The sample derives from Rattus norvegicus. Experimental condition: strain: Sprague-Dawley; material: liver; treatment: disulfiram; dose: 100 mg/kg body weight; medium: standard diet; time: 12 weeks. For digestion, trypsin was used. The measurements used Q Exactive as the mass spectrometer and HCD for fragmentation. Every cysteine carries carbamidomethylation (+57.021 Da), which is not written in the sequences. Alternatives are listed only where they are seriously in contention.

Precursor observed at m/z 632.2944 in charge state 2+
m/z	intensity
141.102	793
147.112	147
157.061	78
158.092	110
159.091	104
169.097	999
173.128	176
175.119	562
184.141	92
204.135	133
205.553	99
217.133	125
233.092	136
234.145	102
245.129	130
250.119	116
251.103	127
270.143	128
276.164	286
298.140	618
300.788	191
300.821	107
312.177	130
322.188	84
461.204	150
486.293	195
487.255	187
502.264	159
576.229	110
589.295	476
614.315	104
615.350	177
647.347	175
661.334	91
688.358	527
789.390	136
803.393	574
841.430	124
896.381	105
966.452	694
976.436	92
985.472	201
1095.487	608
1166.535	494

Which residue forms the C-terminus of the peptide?
Arginine, i.e. R.

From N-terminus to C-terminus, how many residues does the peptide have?
Length: 11 residues.

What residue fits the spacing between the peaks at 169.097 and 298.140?
The observed gap, 129.043, agrees with the residue mass of glutamate (E), 129.043.

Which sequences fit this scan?
PAEYDVSPETR
Reliability: 0.99

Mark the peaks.
175.119 -> y1+ | 276.164 -> y2+ | 502.264 -> y4+ | 589.295 -> y5+ | 688.358 -> y6+ | 803.393 -> y7+ | 966.452 -> y8+ | 1095.487 -> y9+ | 1166.535 -> y10+ | 169.097 -> b2+ | 298.140 -> b3+ | 461.204 -> b4+ | 576.229 -> b5+ | 158.092 -> y1-NH3+ | 141.102 -> a2+ | 270.143 -> a3+

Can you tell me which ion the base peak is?
The signal at m/z 169.097 is annotated b2+: the first 2 residues (PA), charge 1+.

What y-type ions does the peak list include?
y1, y2, y4, y5, y6, y7, y8, y9 and y10.

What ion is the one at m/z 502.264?
Assignment for m/z 502.264: y4+, i.e. the last 4 residues (PETR), charge 1+.

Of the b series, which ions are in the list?
b2, b3, b4 and b5.